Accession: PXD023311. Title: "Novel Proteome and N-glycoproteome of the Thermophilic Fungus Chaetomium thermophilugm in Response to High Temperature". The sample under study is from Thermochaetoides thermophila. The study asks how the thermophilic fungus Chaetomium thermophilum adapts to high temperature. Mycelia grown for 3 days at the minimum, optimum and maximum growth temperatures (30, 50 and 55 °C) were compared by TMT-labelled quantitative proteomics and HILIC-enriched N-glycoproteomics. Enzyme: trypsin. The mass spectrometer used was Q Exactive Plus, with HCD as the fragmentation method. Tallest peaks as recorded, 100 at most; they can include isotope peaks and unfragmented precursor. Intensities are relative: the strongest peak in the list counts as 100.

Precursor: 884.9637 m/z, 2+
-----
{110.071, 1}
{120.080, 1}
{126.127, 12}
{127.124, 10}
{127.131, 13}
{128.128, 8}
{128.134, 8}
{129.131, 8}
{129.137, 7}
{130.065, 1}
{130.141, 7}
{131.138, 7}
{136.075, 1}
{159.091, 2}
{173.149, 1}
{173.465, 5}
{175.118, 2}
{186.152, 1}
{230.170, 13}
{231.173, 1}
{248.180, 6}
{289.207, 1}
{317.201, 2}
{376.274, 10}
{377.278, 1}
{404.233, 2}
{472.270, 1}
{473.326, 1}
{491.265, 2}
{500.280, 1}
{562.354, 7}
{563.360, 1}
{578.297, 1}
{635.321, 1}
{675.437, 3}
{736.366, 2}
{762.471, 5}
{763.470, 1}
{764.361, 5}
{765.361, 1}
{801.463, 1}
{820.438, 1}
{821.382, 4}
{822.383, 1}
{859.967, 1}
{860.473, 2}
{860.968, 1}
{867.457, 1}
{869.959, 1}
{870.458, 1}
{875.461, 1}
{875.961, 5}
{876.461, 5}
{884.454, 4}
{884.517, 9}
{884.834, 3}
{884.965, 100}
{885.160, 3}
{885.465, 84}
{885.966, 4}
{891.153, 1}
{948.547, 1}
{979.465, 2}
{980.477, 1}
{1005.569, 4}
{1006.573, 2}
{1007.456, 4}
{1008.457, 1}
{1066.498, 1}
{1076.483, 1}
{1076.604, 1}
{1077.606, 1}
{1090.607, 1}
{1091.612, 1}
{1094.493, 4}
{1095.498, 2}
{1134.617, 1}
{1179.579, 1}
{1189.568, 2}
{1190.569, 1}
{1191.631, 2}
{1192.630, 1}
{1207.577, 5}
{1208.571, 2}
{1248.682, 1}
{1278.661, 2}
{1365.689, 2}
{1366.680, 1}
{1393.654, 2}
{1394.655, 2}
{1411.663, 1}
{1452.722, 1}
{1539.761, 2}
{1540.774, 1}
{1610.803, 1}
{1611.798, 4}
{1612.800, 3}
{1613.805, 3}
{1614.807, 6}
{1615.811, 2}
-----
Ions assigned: 126.127 (reporter ion) | 127.124 (reporter ion) | 127.131 (reporter ion) | 128.128 (reporter ion) | 128.134 (reporter ion) | 129.131 (reporter ion) | 129.137 (reporter ion) | 130.141 (reporter ion) | 131.138 (reporter ion) | 159.091 (immonium W) | 230.170 (intact tag) | 231.173 (intact tag isotope) | 289.207 (a1) | 317.201 (b1) | 376.274 (y1) | 377.278 (y1 isotope) | 404.233 (b2) | 491.265 (b3) | 562.354 (y2) | 563.360 (y2 isotope) | 578.297 (b4) | 635.321 (b5) | 675.437 (y3) | 736.366 (a6) | 762.471 (y4) | 763.470 (y4 isotope) | 764.361 (b6) | 765.361 (b6 isotope) | 821.382 (b7) | 822.383 (b7 isotope) | 875.961 (p-18^2+) | 876.461 (p-18^2+ isotope) | 884.965 (p^2+) | 885.465 (p^2+ isotope) | 885.966 (p^2+ 2nd isotope) | 948.547 (y5) | 979.465 (a8) | 980.477 (a8 isotope) | 1005.569 (y6) | 1006.573 (y6 isotope) | 1007.456 (b8) | 1008.457 (b8 isotope) | 1066.498 (a9) | 1076.483 (b9-18) | 1094.493 (b9) | 1095.498 (b9 isotope) | 1134.617 (y7) | 1179.579 (a10) | 1189.568 (b10-18) | 1190.569 (b10-18 isotope) | 1191.631 (y8) | 1192.630 (y8 isotope) | 1207.577 (b10) | 1208.571 (b10 isotope) | 1278.661 (y9) | 1365.689 (y10) | 1393.654 (b11) | 1394.655 (b11 isotope) | 1452.722 (y11)
Likeliest peptide: (+229.16)-SSSSGEGWSLWK(+229.16) - 0.99
Modified residues: a TMT 6/10/11-plex tag on the N-terminus and a TMT 6/10/11-plex tag on K12; Formula: C74[13C]8H123N17[15N]2O24; Intensity explained: 83%; Bonds covered: 11 of 11; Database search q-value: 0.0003; Source protein: Cytochrome c oxidase assembly-like protein (CTHT_0045520, G0S9E1); Residues: 87-98; Organism: Chaetomium thermophilum; Precursor neutral mass: 1767.913 Da